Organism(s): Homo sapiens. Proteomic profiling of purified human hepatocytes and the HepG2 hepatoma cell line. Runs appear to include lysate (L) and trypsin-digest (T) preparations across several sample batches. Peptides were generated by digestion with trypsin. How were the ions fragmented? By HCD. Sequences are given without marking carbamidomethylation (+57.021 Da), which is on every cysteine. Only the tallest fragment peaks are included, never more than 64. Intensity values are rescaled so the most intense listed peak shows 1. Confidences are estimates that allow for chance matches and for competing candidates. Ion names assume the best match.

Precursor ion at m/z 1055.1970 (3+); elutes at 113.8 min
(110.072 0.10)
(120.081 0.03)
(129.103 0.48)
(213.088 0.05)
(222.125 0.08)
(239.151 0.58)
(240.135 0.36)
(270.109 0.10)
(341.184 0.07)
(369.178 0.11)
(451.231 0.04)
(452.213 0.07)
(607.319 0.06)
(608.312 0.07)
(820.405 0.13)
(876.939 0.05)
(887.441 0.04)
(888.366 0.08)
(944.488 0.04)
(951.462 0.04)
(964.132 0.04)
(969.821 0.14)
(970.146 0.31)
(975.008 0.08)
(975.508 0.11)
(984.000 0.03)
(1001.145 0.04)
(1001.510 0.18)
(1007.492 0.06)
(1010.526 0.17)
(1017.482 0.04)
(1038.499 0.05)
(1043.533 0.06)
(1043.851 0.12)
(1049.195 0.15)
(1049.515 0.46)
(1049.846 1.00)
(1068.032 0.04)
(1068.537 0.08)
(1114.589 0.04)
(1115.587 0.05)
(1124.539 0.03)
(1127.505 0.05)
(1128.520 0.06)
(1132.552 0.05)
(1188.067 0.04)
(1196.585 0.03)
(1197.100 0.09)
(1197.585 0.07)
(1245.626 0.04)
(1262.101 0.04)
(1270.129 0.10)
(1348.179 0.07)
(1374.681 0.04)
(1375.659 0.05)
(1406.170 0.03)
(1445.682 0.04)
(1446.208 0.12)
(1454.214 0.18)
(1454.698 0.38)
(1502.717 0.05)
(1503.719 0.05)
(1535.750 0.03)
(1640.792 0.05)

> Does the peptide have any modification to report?
The answer is no.

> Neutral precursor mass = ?
Using (m/z − 1.00728) × 3, the mass is 3162.569 Da.

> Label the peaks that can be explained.
944.488 y8 | 1001.510 y9 +G | 1114.589 y10 +I | 1245.626 y11 +M | 1374.681 y12 +E | 1502.717 y13 +Q | 820.405 y14^2 +H | 876.939 y15^2 +I | 975.008 y17^2 +PV | 1010.526 y18^2 +A | 1068.032 y19^2 +D | 1132.552 y20^2 +E | 1196.585 y21^2 +Q | 1270.129 y22^2 +F | 1348.179 y24^2 +GV | 1454.214 y26^2 +PD | 129.103 y1-18 | 1188.067 y21-17^2 | 1445.682 y26-17^2 | 239.151 b2-18 | 240.135 b2-17 | 451.231 b4-18 | 452.213 b4-17 | 607.319 b6-18 | 608.312 b6-17 | 1127.505 b10-17 | 951.462 b17-17^2 | 1049.195 precursor-18^3 | 1049.515 precursor-17^3 | 213.088 internal PD | 270.109 internal PDG | 341.184 internal KPD | 369.178 internal PDGV | 110.072 imm. H | 120.081 imm. F | 975.508 y17^2 M+1 | 1049.846 precursor-17^3 M+1 | 1068.537 y19^2 M+1 | 1115.587 y10 M+1 | 1503.719 y13 M+1

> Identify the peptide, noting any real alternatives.
QKPDGVFQEDAPVIHQEMIGGLRNNNEK
Conf.: 0.99
Lower-ranked matches: none

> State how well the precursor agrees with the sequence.
The calculated m/z equals 1055.1912; accordingly, the error equals +5.5 ppm.

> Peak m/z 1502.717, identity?
m/z 1502.717 = y13; the last 13 residues (QEMIGGLRNNNEK), charge 1+.

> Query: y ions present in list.
y8, y9, y10, y11, y12, y13, y14, y15, y17, y18, y19, y20, y21, y22, y24 and y26.

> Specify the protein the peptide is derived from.
Complement C3 (C3, P01024), residues 1112 to 1139.